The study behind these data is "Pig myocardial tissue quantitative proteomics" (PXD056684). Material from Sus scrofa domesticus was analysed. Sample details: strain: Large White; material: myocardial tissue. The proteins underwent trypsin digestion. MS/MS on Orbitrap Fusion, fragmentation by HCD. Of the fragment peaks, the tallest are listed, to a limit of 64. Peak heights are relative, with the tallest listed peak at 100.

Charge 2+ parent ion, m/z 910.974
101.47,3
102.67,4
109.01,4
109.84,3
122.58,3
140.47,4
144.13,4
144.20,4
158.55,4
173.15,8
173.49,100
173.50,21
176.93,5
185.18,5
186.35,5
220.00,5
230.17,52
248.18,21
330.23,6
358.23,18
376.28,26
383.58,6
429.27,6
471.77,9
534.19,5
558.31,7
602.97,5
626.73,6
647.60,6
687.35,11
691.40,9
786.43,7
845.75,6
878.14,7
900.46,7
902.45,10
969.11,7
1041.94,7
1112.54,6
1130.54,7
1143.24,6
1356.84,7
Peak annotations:
whole tag	230.17
a1+	330.23
b1+	358.23
y1+	376.28
b2+	429.27
b3+	558.31
b4+	687.35
y3+	691.40
b5+	786.43
b6+	900.46
precursor-NH3++	902.45
b8-H2O+	1112.54
b8+	1130.54
Suggested sequence: (tmt)-QAEEVNTEWEK(tmt)
Certainty: 99%
Elemental formula: C74[13C]8H127N17[15N]2O27; Calculated monoisotopic mass: 1819.9358 Da; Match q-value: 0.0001; Order not fixed by the main ion series: T7-E8, W9-E10